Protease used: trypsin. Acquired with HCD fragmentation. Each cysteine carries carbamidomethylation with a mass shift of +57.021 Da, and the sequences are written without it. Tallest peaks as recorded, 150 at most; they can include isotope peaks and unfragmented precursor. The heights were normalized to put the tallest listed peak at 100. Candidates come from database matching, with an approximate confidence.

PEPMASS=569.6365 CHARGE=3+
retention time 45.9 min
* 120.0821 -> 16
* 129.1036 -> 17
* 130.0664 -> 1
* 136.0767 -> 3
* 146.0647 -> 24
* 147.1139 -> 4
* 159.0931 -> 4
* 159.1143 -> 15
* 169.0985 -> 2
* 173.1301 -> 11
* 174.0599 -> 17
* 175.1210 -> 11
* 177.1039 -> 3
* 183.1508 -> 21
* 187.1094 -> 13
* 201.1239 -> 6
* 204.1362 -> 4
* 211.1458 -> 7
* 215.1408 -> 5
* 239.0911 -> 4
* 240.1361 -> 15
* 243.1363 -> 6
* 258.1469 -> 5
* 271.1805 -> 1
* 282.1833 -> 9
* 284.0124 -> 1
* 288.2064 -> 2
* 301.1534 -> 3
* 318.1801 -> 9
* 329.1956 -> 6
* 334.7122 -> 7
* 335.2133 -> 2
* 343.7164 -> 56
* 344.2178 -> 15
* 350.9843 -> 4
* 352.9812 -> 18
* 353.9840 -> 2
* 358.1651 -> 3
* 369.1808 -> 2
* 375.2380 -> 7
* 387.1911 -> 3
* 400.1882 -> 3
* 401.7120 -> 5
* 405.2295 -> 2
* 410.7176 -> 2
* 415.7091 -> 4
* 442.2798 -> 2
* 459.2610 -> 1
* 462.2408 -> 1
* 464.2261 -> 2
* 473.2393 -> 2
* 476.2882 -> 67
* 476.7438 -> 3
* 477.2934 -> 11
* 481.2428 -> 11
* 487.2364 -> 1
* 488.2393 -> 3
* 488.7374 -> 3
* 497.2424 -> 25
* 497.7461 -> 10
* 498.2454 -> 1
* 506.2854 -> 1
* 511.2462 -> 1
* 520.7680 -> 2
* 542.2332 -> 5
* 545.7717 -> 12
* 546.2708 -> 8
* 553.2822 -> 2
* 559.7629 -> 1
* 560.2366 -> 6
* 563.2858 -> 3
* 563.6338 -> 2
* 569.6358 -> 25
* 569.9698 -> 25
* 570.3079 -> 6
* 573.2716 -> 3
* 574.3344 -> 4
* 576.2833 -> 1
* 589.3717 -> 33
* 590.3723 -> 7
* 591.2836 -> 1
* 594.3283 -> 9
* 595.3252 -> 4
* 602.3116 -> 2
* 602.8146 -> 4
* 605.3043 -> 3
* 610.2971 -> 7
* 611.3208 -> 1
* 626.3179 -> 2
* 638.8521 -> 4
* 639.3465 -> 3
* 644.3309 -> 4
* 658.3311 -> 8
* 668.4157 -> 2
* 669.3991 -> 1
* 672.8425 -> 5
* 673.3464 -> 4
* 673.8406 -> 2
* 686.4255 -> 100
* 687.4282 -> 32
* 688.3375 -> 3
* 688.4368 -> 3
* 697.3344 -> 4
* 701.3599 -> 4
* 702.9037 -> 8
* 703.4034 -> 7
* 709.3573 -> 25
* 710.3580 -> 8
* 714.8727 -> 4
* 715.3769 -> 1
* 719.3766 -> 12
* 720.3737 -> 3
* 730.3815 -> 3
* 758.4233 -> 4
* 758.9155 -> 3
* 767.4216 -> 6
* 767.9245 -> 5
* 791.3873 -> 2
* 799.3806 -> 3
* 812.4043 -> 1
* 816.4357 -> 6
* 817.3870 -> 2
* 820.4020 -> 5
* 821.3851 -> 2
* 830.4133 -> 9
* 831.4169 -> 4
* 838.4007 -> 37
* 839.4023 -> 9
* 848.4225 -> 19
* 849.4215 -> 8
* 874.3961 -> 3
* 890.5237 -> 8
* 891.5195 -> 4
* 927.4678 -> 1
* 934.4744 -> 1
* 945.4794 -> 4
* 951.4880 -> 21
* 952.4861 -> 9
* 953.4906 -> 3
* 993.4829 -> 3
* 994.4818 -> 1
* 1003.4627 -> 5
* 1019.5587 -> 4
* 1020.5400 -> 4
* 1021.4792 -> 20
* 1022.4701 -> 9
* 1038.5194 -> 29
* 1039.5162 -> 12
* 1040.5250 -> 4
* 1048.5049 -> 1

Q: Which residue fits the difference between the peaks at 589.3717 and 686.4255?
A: They sit 97.0538 apart, and that matches proline (P) (residue mass 97.0528).

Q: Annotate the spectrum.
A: y1 = 175.1210; y2 = 288.2064; y3 = 375.2380; y4 = 476.2882; y5 = 589.3717; y6 = 686.4255; y6²⁺ = 343.7164; y8 = 890.5237; y9 = 1019.5587; y10²⁺ = 574.3344; y11²⁺ = 638.8521; y12²⁺ = 702.9037; y13²⁺ = 767.4216; b1 = 174.0599; b4 = 560.2366; b5 = 688.3375; b6 = 817.3870; b7 = 874.3961; b8 = 1021.4792; b8²⁺ = 511.2462; b9²⁺ = 559.7629; y2-NH3 = 271.1805; y4-NH3 = 459.2610; y6-H2O = 668.4157; y6-NH3 = 669.3991; y6-H2O²⁺ = 334.7122; y13-H2O²⁺ = 758.4233; y13-NH3²⁺ = 758.9155; b4-H2O = 542.2332; b6-H2O = 799.3806; b6-H2O²⁺ = 400.1882; b8-H2O = 1003.4627; b11-NH3²⁺ = 658.3311; a1 = 146.0647; a8 = 993.4829; p-H2O³⁺ = 563.6338; p³⁺ = 569.6358; internal SL-CO = 173.1301; internal PI-CO = 183.1508; internal SL = 201.1239; internal PI = 211.1458; internal IT = 215.1408; internal EK-H2O = 240.1361; internal EK = 258.1469; internal EKE-H2O = 369.1808; internal EKE = 387.1911; internal KEGF = 462.2408; imm. F = 120.0821; y6-H2O²⁺ isotope = 335.2133; y6²⁺ isotope = 344.2178; y4 isotope = 477.2934; p³⁺ isotope = 569.9698; p³⁺ 2nd isotope = 570.3079; y5 isotope = 590.3723; y6 isotope = 687.4282; y6 2nd isotope = 688.4368; y12²⁺ isotope = 703.4034; y13²⁺ isotope = 767.9245; y8 isotope = 891.5195; a8 isotope = 994.4818

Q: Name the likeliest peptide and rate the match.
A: [+42.0106]-MEKEKEGFPITSLR - 0.99

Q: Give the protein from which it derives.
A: Cyclin-dependent kinase 11A (CDK11A, Q9UQ88), residues 459 to 472; it is shared, with other genes numbering 1.

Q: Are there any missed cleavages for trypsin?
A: Missed sites: 2, after K3 and K5.

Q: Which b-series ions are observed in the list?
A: b1, b4, b5, b6, b7, b8 and b9.

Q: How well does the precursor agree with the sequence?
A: The m/z should be 569.6309 in theory, so the error is +9.8 ppm.